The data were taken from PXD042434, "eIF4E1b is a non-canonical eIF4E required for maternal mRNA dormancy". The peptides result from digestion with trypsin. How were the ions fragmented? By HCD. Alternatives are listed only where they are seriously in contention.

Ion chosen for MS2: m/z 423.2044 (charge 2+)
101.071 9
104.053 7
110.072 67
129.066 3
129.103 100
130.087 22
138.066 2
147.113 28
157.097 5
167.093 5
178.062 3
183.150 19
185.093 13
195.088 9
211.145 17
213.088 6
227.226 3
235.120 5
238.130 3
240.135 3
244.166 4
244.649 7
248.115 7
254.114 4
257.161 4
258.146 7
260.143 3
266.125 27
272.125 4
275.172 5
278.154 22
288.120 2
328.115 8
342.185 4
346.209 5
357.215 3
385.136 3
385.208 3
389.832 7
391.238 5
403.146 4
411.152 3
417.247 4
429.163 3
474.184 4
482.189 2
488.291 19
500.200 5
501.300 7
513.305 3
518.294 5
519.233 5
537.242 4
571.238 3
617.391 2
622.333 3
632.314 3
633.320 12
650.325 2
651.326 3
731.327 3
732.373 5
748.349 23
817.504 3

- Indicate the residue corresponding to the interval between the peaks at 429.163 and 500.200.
  Observed difference: 71.037. Matching residue: alanine (A). Residue mass: 71.037.

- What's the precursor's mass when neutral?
  Computed: 844.394 Da. Method: (m/z − 1.00728) × 2.

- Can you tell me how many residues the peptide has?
  The peptide is 8 residues long.

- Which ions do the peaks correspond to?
  - 147.113: y1 +K
- 275.172: y2 +Q
- 346.209: y3 +A
- 417.247: y4 +A
- 518.294: y5 +T
- 633.320: y6 +D
- 748.349: y7 +D
- 213.088: b2 +PD
- 328.115: b3 +D
- 429.163: b4 +T
- 500.200: b5 +A
- 571.238: b6 +A
- 129.103: y1-H2O
- 130.087: y1-NH3
- 257.161: y2-H2O
- 258.146: y2-NH3
- 731.327: y7-NH3
- 411.152: b4-H2O
- 482.189: b5-H2O
- 185.093: a2
- 288.120: int. DTA
- 403.146: int. DDTA
- 101.071: imm Q

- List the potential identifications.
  {"PDDTAAQK": 0.99}

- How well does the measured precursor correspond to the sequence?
  Calculation gives m/z 423.2036, hence an error of +1.9 ppm.

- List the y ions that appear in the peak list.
  y1, y2, y3, y4, y5, y6 and y7.

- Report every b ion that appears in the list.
  b2, b3, b4, b5 and b6.